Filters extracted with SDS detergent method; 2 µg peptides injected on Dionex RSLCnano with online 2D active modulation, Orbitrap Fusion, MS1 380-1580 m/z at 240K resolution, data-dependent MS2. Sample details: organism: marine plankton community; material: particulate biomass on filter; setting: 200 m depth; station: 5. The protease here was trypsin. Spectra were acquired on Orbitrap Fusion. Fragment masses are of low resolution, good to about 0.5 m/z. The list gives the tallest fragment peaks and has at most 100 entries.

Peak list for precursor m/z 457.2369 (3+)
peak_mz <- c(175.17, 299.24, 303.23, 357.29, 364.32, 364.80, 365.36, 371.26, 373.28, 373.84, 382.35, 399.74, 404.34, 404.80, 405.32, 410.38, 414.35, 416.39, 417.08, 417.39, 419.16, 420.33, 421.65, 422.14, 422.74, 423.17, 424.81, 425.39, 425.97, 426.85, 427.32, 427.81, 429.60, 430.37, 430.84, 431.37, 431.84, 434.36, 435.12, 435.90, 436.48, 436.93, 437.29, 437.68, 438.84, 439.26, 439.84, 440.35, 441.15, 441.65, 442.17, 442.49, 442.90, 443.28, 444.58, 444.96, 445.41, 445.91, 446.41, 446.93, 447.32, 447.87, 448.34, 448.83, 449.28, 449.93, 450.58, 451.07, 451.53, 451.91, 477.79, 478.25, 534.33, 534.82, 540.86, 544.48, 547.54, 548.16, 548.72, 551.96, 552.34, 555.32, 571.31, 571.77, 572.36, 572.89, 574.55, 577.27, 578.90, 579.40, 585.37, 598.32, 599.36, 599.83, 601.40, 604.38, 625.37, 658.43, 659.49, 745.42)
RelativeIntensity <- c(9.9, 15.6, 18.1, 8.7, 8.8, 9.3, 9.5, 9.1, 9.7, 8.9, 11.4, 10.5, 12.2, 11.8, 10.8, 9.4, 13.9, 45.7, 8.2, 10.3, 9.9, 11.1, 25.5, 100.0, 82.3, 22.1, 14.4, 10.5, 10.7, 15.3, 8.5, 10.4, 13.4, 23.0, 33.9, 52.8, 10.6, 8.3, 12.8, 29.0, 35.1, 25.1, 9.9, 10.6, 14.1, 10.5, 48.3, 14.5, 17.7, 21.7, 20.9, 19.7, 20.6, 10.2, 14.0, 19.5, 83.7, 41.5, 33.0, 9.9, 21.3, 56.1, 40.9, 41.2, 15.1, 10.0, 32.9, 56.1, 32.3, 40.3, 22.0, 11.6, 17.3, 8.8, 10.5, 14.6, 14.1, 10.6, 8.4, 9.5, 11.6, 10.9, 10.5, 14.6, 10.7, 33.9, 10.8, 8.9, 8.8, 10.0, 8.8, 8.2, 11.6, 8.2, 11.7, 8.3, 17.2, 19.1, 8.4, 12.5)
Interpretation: YPHQVSGGQLQR
Confidence: 99%
Modified residues: none
Elemental formula: C59H92N20O18
Calculated mass: 1368.6898 Da
Precursor error: -0.7 ppm
Matched intensity: 14%
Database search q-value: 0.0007
Measured neutral mass: 1368.689 Da
Labelled peaks: 175.17 = y(1); 303.23 = y(2); 416.39 = y(3); 601.40 = y(5); 658.43 = y(6); 745.42 = y(7); 373.28 = y(7)(2+); 422.74 = y(8)(2+); 555.32 = y(10)(2+); 625.37 = b(5); 534.33 = b(10)(2+); 598.32 = b(11)(2+); 659.49 = y(6) iso1